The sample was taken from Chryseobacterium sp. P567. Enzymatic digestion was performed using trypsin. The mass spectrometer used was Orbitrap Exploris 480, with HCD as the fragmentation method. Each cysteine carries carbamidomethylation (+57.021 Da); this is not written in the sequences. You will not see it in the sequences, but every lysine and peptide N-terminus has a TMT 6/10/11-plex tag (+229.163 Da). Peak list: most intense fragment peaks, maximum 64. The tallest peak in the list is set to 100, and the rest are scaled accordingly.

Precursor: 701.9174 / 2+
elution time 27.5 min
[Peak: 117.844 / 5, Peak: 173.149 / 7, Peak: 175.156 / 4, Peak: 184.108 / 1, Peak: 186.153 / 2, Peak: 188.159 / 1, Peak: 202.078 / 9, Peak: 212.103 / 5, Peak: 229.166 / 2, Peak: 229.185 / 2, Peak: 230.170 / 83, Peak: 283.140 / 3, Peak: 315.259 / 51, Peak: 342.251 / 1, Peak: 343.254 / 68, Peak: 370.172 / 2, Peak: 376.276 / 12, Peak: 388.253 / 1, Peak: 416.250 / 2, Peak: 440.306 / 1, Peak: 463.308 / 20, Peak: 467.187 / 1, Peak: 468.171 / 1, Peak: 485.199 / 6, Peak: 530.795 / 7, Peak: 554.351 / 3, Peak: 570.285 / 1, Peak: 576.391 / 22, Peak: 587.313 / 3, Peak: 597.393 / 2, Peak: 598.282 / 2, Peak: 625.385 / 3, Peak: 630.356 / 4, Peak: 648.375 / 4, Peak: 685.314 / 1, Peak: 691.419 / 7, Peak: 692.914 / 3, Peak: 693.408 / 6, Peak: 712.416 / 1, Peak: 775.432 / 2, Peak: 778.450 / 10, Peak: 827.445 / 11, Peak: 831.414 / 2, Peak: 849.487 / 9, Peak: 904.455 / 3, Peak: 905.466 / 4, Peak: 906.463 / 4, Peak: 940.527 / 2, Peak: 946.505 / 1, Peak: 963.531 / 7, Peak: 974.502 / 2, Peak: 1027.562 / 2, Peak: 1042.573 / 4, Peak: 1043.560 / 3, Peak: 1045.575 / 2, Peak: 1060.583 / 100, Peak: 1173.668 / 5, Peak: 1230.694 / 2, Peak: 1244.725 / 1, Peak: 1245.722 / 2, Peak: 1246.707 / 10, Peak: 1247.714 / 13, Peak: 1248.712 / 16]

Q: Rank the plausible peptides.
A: IPNASDISK
Certainty: very strong, 99%
Runners-up: none

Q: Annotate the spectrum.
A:
- 184.108: int. PN-CO
- 212.103: int. PN
- 230.170: intact tag
- 283.140: int. PNA
- 315.259: a(1)
- 343.254: b(1)
- 370.172: int. PNAS
- 376.276: y(1)
- 440.306: b(2)
- 463.308: y(2)
- 485.199: int. PNASD
- 530.795: y(8)²⁺
- 554.351: b(3)
- 576.391: y(3)
- 597.393: a(4)
- 598.282: int. PNASDI
- 625.385: b(4)
- 691.419: y(4)
- 692.914: p-H2O²⁺
- 693.408: p-NH3²⁺
- 712.416: b(5)
- 778.450: y(5)
- 827.445: b(6)
- 849.487: y(6)
- 940.527: b(7)
- 946.505: y(7)-NH3
- 963.531: y(7)
- 1027.562: b(8)
- 1042.573: y(8)-H2O
- 1043.560: y(8)-NH3
- 1060.583: y(8)

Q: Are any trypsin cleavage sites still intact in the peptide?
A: Missed cleavages: none.